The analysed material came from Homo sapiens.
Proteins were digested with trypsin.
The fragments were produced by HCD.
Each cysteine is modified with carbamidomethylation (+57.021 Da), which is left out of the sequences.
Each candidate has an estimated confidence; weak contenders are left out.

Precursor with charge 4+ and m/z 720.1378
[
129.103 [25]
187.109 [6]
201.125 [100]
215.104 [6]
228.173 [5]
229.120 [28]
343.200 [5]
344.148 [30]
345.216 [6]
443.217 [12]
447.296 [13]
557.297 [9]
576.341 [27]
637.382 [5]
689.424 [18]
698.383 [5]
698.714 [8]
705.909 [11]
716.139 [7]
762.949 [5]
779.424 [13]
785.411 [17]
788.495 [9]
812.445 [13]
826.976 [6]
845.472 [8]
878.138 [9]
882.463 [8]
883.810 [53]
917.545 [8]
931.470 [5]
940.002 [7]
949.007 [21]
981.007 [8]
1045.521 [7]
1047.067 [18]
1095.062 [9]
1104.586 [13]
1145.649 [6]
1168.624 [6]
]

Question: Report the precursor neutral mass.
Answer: 2876.522 Da, found by subtracting 1.00728 from the m/z and multiplying the difference by 4.

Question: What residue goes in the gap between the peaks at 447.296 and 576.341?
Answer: The spacing of 129.045 matches glutamate (E), whose residue mass is 129.043.

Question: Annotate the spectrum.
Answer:
y4+	447.296
y5+	576.341
y6+	689.424
y6++	345.216
y7+	788.495
y8+	917.545
y10+	1145.649
y11++	637.382
y12++	705.909
y14++	826.976
y16++	949.007
y18++	1047.067
y18+++	698.383
y19++	1104.586
y20++	1168.624
y20+++	779.424
y21+++	812.445
y22+++	845.472
y23+++	883.810
b2+	229.120
b3+	344.148
b4+	443.217
b7+	785.411
b8+	882.463
b16++	931.470
b17++	981.007
b18++	1045.521
b19++	1095.062
y1-H2O+	129.103
y16-H2O++	940.002
a2+	201.125
int DV-CO	187.109
int DV	215.104
int VK	228.173
int VKD	343.200
y18+++ M+1	698.714

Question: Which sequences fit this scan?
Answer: DIDVVKDPVEDELHKEVEVIEATKK
Confidence: 0.99

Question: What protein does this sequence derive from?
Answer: Tektin-2 (TEKT2, Q9UIF3), residues 125 to 149.

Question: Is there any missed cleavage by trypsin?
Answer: The peptide has 3, after K6, K15 and K24.

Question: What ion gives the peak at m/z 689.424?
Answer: mz=689.424; ion=y6+; description=the last 6 residues (IEATKK), charge 1+

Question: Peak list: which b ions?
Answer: b2, b3, b4, b7, b8, b16, b17, b18 and b19.